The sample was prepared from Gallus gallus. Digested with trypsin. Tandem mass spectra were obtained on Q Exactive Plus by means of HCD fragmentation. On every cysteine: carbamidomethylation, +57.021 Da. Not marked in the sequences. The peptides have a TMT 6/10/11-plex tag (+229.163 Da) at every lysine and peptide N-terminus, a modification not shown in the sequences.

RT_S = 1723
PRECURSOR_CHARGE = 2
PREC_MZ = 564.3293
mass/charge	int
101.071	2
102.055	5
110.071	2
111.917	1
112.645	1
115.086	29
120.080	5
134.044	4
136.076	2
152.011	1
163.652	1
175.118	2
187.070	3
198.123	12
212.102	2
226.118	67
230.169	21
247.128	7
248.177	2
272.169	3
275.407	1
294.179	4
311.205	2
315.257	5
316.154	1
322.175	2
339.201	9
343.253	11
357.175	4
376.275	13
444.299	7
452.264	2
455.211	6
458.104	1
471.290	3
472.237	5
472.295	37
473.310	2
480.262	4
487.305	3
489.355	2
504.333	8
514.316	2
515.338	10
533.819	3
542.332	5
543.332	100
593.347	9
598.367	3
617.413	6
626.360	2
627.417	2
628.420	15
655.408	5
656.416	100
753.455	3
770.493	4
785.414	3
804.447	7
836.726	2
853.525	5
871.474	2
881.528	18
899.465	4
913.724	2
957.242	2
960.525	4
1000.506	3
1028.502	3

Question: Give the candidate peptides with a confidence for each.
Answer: IEAIPQID (firm)

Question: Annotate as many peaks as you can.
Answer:
101.071,immonium Q
102.055,immonium E
134.044,y1
198.123,internal PQ-CO
226.118,internal PQ
230.169,whole tag
247.128,y2
315.257,a1
339.201,internal IPQ
343.253,b1
357.175,y3-H2O
444.299,a2
455.211,y4-NH3
472.237,y4
472.295,b2
515.338,a3
543.332,b3
628.420,a4
656.416,b4
881.528,b6

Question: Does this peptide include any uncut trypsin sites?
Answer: No missed sites.

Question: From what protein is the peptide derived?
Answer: Glutathione S-transferase class-mu 26 kDa isozyme (P08515, Schistosoma japonicum), residues 183 to 190.